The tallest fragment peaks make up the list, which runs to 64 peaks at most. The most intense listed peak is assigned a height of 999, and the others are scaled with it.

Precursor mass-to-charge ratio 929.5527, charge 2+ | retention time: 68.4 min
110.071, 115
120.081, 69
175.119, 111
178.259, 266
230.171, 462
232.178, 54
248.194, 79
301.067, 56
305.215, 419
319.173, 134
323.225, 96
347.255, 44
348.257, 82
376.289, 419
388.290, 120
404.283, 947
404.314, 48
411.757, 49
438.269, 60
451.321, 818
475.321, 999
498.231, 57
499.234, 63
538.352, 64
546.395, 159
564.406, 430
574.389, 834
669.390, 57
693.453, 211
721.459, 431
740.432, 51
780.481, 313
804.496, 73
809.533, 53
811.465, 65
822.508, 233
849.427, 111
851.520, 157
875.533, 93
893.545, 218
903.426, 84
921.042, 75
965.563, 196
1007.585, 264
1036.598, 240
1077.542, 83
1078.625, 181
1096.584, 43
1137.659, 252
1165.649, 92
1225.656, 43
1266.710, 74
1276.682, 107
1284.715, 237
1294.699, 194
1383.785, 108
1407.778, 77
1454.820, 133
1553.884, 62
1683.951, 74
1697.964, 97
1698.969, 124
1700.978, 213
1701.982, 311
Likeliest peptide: [+304.2071]-VAVFTANASEIK[+304.2071] (prob. 0.99)
Molecular formula: C72[13C]14H142N16[15N]4O24
Calculated monoisotopic mass: 1857.0857 Da
Precursor mass error: +2.8 ppm
Matched intensity: 73%
Backbone bonds with an ion: 11 of 11
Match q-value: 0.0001
From protein: Large ribosomal subunit protein uL1m (Mrpl1, Q99N96)
Location: 162-173
Observed mass: 1857.091 Da
Peak annotations: 475.321 (b2) | 404.283 (b1) | 574.389 (b3) | 451.321 (y1) | 721.459 (b4) | 564.406 (y2) | 376.289 (a1) | 305.215 (intact tag) | 780.481 (y4) | 1007.585 (b7) | 1137.659 (a9) | 1036.598 (y7) | 1284.715 (y9) | 822.508 (b5) | 893.545 (b6) | 693.453 (y3) | 965.563 (y6) | 1294.699 (b10) | 1078.625 (b8) | 546.395 (a3) | 851.520 (y5) | 1454.820 (y11) | 1383.785 (y10) | 1276.682 (b10-H2O) | 875.533 (b6-H2O) | 1165.649 (b9) | 1407.778 (b11) | 921.042 (precursor-NH3^2) | 1266.710 (y9-H2O) | 804.496 (b5-H2O) | 120.081 (immonium F)

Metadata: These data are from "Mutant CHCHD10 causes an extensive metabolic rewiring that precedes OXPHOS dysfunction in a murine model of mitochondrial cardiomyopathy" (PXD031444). The sample was taken from Mus musculus. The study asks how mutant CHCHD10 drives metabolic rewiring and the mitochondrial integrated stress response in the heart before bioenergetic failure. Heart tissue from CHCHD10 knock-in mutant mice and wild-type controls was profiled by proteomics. Sample conditions: material: heart. Protein digestion was performed with trypsin. The instrument was Orbitrap Fusion Lumos, and the fragmentation method was HCD.